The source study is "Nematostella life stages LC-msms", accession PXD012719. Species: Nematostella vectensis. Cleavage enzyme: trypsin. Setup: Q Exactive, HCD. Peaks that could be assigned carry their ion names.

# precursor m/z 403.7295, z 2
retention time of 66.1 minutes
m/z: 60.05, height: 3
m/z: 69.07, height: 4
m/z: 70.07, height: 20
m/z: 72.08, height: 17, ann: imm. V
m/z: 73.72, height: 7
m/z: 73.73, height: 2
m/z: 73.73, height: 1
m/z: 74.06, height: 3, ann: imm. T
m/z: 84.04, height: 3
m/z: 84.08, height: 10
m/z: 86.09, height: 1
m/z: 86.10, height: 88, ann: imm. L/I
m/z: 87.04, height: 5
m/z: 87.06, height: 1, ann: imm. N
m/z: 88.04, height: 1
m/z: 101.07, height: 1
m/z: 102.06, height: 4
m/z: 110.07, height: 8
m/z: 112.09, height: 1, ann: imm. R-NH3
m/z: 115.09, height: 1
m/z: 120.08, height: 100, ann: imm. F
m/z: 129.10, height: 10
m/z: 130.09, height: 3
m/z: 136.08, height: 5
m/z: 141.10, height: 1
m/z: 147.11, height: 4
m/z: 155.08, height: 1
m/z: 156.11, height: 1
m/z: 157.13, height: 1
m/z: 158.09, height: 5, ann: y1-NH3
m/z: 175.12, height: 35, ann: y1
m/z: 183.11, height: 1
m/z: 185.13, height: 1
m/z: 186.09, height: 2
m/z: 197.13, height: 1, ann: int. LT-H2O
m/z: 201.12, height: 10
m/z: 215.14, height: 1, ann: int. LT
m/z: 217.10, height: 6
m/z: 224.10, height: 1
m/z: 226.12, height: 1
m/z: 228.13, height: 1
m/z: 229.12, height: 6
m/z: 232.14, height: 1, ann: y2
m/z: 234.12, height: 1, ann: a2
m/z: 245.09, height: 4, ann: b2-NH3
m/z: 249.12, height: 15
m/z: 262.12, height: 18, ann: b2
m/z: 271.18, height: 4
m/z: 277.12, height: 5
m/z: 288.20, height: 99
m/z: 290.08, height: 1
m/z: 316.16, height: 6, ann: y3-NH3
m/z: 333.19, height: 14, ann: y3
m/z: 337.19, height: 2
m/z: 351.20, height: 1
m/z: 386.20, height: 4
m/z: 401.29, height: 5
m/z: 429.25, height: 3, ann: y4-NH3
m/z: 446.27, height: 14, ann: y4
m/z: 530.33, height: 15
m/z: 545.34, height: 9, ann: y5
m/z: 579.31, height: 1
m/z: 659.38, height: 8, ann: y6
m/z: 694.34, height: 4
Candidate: FNVLTGR (0.99)
Modifications: none | Theoretical neutral mass: 805.4446 Da | Precursor mass error: -0.2 ppm | Bonds covered: 6 of 6 | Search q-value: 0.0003 | Source protein: Uncharacterized protein (NEMVEDRAFT_v1g208073, A7S7Q0) | Species: Nematostella vectensis | Residues whose order the peaks leave open: none